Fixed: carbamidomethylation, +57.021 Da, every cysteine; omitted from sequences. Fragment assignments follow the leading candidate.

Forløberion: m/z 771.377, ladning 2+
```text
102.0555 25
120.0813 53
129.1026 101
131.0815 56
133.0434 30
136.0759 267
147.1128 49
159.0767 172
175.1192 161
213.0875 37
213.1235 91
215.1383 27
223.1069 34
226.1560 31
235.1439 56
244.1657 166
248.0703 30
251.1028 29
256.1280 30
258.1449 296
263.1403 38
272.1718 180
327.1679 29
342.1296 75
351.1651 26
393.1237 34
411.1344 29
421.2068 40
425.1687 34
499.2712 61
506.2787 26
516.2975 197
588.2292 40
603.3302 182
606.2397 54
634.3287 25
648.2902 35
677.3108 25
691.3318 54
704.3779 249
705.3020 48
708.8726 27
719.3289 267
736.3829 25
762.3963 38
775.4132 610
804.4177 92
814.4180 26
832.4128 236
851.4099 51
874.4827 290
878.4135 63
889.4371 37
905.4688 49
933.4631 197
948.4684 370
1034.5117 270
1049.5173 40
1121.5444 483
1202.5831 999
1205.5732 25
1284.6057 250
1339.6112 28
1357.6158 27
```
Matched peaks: a2 at 131.08, immonium C(cam) at 133.04, immonium Y at 136.08, b2 at 159.08, y1 at 175.12, internal-YS-CO at 223.11, internal-VY-CO at 235.14, internal-SC at 248.07, internal-YS at 251.10, b3 at 258.14, internal-VY at 263.14, internal-YSC-H2O at 393.12, internal-YSC at 411.13, b4 at 421.21, y4-NH3 at 499.27, y4 at 516.30, y5 at 603.33, y6 at 704.38, y7 at 775.41, y8 at 874.48, y9 at 1034.51, y10 at 1121.54, y11 at 1284.61
Likeliest peptide: SAVYSCVATSPMLR
Confidence: 99%
Theoretical neutral mass: 1540.7378 Da; Backbone bonds with an ion: 10 of 13; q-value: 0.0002; From protein: Flagellar attachment zone protein 1 conserved domain-containing protein (1F7.250, Q586D0); Residues: 1633-1646

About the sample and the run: The biological source of the sample is Trypanosoma brucei. Recorded for this sample: material: cells; time: bloodstream form. Protein digestion was performed with trypsin. Acquisition was done on Q Exactive. Peaks come from MaxQuant's processed lists, in which most multiply charged fragments are given as 1+.